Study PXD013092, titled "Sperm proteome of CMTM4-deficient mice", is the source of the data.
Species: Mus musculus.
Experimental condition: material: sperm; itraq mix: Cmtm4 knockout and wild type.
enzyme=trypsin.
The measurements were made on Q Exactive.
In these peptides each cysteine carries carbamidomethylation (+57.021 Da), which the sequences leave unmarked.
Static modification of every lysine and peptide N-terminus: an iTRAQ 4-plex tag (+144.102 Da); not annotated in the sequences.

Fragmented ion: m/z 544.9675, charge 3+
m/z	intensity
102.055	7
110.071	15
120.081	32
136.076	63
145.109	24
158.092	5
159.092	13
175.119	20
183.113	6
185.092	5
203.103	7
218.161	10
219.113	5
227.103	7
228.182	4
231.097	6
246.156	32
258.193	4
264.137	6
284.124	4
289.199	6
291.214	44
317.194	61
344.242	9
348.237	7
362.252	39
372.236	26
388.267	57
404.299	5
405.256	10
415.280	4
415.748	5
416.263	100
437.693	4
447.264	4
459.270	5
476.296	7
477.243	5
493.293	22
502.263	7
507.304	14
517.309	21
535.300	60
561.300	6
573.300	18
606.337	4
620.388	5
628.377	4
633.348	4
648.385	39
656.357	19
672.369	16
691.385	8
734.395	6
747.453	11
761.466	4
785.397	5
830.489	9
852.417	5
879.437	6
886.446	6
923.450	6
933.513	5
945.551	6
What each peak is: 102.055: imm. E; 136.076: imm. Y; 145.109: whole tag; 291.214: y1; 344.242: a3; 362.252: y2; 372.236: b3; 447.264: int GLYI; 493.293: y3; 507.304: a4; 535.300: b4; 620.388: a5; 648.385: b5; 656.357: y4; 747.453: b6; 785.397: y5; 830.489: b7-H2O; 886.446: y6
Proposed sequence: GGLYIVTEYMAK 0.99
PTMs: only the fixed ones | Bond coverage: 9 of 11 | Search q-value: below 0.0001 | Protein match: Tyrosine-protein kinase CSK (Csk, P41241) | Protein positions: 260-271 | Organism: Mus musculus | Precursor neutral mass: 1631.881 Da | Order not fixed by the main ion series: G1-L3